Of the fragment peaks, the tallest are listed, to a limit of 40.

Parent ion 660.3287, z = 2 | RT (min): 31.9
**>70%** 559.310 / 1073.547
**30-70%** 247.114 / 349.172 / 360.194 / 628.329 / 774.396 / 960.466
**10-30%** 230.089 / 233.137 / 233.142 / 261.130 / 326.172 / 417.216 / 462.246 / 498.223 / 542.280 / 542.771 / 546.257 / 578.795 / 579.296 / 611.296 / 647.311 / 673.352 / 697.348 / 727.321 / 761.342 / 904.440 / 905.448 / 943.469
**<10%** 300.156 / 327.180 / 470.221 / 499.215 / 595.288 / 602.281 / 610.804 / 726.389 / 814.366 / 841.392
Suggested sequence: VM[+15.9949]LGETNPIDSK
Reliability: firm
Modifications: oxidation on M2 | Elemental formula: C55H94N14O21S | Precursor mass error: -0.8 ppm | Observed mass: 1318.643 Da
Ion assignments: 247.114 [b2], 300.156 [int LGE], 326.172 [int PID], 349.172 [y3], 360.194 [b3], 417.216 [b4], 542.280 [y5-NH3], 546.257 [b5], 559.310 [y5], 578.795 [y11-CH4SO^2], 579.296 [y11-CH4SO^2+i], 602.281 [y11-NH3^2], 610.804 [y11^2], 628.329 [prec-CH4SO^2], 647.311 [b6], 673.352 [y6], 697.348 [b7-CH4SO], 761.342 [b7], 774.396 [y7], 841.392 [b8-NH3], 960.466 [y9], 1073.547 [y10]

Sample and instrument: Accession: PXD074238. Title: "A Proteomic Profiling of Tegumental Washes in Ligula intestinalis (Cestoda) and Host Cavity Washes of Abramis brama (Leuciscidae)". Enzyme used for proteolysis: trypsin. Note that the instrument was timsTOF Pro.